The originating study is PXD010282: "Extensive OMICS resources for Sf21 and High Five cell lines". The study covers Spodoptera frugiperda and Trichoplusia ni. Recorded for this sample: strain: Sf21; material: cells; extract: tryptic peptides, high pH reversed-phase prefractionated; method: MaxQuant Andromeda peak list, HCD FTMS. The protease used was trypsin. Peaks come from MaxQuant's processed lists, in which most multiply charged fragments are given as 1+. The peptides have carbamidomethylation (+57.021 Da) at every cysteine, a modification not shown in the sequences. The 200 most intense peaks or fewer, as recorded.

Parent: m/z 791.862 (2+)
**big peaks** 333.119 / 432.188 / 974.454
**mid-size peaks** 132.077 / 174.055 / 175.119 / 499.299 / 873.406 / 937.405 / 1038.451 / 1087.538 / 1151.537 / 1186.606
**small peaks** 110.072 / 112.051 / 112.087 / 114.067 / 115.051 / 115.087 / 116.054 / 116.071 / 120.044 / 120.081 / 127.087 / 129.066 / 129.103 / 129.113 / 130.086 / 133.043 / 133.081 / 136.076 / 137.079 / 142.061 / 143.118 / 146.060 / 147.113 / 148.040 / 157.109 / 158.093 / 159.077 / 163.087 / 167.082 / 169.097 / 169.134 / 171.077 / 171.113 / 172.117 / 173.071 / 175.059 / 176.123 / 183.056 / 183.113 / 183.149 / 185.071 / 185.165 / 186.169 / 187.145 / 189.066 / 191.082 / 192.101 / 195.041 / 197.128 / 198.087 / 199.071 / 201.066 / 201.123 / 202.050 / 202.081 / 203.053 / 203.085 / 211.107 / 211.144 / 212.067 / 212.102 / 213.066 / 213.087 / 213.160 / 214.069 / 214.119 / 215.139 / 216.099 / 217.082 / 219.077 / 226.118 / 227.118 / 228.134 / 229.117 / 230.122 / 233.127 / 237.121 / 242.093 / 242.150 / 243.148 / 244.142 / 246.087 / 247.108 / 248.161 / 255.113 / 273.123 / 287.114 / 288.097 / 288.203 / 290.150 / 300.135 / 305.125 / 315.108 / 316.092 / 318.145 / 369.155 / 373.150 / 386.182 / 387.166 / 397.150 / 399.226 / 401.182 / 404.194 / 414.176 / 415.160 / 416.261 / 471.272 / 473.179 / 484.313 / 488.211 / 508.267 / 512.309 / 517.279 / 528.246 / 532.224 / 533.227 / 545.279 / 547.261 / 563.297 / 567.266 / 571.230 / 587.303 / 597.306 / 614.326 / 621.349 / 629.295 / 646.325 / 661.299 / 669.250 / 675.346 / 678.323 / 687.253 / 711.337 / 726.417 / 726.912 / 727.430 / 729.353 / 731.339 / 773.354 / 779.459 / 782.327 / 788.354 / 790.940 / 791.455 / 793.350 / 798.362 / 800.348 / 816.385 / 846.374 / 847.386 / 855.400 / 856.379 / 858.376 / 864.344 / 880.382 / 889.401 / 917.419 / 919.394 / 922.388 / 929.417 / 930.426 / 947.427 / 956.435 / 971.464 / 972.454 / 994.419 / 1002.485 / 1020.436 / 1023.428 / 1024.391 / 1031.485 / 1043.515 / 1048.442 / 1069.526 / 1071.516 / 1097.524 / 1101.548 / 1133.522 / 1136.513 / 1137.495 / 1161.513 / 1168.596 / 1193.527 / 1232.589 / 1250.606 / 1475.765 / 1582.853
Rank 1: NW[Dioxidation]VITGSDDM[Oxidation]QIR
Confidence: highly likely
Elemental formula: C65H103N19O25S
Monoisotopic mass: 1581.7093 Da
Bond coverage: 10 of 12
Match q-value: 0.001
Residues whose order the peaks leave open: N1-W2, S7-D8
Peak annotations: 112.087 -> R-17 immonium, 129.113 -> R immonium, 157.109 -> y1-18, 158.093 -> y1-17, 159.077 -> int. TG, 175.119 -> y1, 176.123 -> y1 13C, 185.165 -> int. VI-28, 186.169 -> int. VI-28 13C, 187.145 -> int. IT-28, 197.128 -> int. IT-18, 213.160 -> int. VI, 215.139 -> int. IT, 242.150 -> int. QI, 288.203 -> y2, 290.150 -> int. W[Dioxidation]V-28, 305.125 -> a2, 315.108 -> b2-18, 316.092 -> b2-17, 318.145 -> int. W[Dioxidation]V, 333.119 -> b2, 404.194 -> a3, 414.176 -> b3-18, 415.160 -> b3-17, 416.261 -> y3, 432.188 -> b3, 499.299 -> y4-64, 528.246 -> b4-17, 563.297 -> y4, 567.266 -> y10-18^2+, 614.326 -> y5-64, 629.295 -> b5-17, 646.325 -> b5, 661.299 -> y5-17, 678.323 -> y5, 729.353 -> y6-64, 773.354 -> b7-17, 816.385 -> y7-64, 873.406 -> y8-64, 880.382 -> y7, 919.394 -> y8-18, 937.405 -> y8, 974.454 -> y9-64, 1020.436 -> b9, 1038.451 -> y9, 1087.538 -> y10-64, 1133.522 -> y10-18, 1151.537 -> y10, 1186.606 -> y11-64, 1232.589 -> y11-18, 1250.606 -> y11